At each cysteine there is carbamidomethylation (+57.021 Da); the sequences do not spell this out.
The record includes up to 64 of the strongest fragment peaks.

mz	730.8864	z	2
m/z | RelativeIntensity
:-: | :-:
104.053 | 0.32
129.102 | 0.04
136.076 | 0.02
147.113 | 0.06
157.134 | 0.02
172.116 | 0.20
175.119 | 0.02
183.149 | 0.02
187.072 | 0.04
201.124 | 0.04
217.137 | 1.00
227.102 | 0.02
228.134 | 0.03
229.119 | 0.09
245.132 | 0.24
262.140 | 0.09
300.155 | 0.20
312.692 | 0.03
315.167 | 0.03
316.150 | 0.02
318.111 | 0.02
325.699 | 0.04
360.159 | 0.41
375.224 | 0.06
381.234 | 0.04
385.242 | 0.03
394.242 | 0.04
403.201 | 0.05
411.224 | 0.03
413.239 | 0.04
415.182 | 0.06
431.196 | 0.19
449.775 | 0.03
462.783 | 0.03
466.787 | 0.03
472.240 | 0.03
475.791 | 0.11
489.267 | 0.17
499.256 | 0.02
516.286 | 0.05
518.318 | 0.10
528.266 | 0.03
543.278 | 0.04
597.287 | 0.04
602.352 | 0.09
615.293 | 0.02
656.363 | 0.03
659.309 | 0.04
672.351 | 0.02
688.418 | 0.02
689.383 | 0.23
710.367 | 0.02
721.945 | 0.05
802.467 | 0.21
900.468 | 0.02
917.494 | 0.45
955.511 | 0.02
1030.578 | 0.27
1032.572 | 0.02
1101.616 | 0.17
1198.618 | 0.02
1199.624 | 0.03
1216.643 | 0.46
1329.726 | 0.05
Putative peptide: MLDALDLSLNLDK
Assignment confidence: near certain
Modified residues: none
Elemental formula: C63H109N15O22S
Mass error: -0.7 ppm
Species: Synechocystis sp.
Fragment annotation: y1 at 147.113, y2 at 262.140, y3 at 375.224, y4 at 489.267, y5 at 602.352, y6 at 689.383, y7 at 802.467, y8 at 917.494, y9 at 1030.578, y10 at 1101.616, y11 at 1216.643, y12 at 1329.726, b2 at 245.132, b3 at 360.159, b4 at 431.196, b6 at 659.309, b11 at 1199.624, y1-H2O at 129.102, y4-NH3 at 472.240, y6-NH3 at 672.351, y8-NH3 at 900.468, y12-H2O^2 at 656.363, a2 at 217.137, a4 at 403.201, internal DA at 187.072, internal LS at 201.124, internal LN at 228.134, internal LD at 229.119, internal LDA at 300.155, internal SLN at 315.167, internal DLS at 316.150, internal LDAL at 413.239, internal DALD at 415.182, immonium M at 104.053

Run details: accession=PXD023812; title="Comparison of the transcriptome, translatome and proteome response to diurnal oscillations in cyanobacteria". The biological source of the sample is Synechocystis sp. PCC 6803 substr. GT-I. The sample: strain: PCC 6803 substrain GT-I; material: cells; medium: BG-11; setting: turbidostat photobioreactor, artificial day-night light regime, 7% CO2. Proteins were cut into peptides with trypsin. Fragmentation: HCD; instrument: Q Exactive HF.